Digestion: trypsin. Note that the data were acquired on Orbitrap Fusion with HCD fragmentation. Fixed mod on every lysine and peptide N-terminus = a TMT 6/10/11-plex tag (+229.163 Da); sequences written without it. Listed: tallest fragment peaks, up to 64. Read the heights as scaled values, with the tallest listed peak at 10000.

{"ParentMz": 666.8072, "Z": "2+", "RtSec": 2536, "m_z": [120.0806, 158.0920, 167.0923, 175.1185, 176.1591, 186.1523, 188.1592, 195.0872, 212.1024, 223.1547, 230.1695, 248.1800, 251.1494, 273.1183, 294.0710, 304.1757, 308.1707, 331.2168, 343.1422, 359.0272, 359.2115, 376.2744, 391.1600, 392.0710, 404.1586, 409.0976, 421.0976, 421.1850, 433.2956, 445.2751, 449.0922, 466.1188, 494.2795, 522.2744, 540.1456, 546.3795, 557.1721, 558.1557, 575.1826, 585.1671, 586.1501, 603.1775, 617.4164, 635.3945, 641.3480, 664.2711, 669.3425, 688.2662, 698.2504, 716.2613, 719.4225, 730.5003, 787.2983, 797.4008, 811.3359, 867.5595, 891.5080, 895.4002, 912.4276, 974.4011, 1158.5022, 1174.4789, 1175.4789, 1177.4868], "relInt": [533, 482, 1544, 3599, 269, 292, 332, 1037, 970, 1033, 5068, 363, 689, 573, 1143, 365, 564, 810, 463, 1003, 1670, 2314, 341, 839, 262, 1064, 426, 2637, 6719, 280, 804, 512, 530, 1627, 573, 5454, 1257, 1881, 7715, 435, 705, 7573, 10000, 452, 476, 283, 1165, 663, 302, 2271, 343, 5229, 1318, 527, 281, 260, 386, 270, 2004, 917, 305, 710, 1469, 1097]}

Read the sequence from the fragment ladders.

The precursor has m/z 666.8072 and charge 2+, which gives a neutral mass of 1331.600 Da.

y series (read from the C-terminus; start 19.018, water plus a proton):
y1 175.1185: +156.1007 = R
y3 421.1850: +246.0665 = maybe D + M; order not shown
y5 664.2711: +243.0861 = maybe D + Q, or E + N, or G + W; order not shown
y6 811.3359: +147.0648 = F
y7 974.4011: +163.0652 = Y
Last y ion to whole peptide (MH+): 358.21 = E with the terminal +229.16

b ladder as read from the N-terminus, with a proton (1.007) as the base:
b1 359.2115: +358.2042 = E with the terminal +229.16
b2 522.2744: +163.0629 = Y
b3 669.3425: +147.0681 = F
b4 797.4008: +128.0583 = Q
b5 912.4276: +115.0268 = D
b7 1158.5022: +246.0746 = maybe D + M; order not shown
The gap from the last b ion to the whole peptide (MH+, less water) is 156.09, which corresponds to R

Partial sequence: EYFQD(246.0746 Da)R.

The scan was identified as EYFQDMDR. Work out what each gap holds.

Gap 246.0746 -> MD (246.067)
Whole peptide: calculated 1331.602 Da, measured 1331.600.

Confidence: 99%
Fragment matches: 175.1185: y1+ +R; 421.1850: y3+ +MD; 664.2711: y5+ +QD; 811.3359: y6+ +F; 974.4011: y7+ +Y; 359.2115: b1+ +E; 522.2744: b2+ +Y; 669.3425: b3+ +F; 797.4008: b4+ +Q; 912.4276: b5+ +D; 1158.5022: b7+ +MD; 158.0920: y1-NH3+; 273.1183: y2-NH3+; 404.1586: y3-NH3+; 895.4002: b5-NH3+; 331.2168: a1+; 494.2795: a2+; 641.3480: a3+; 120.0806: imm(F); 230.1695: cleaved tag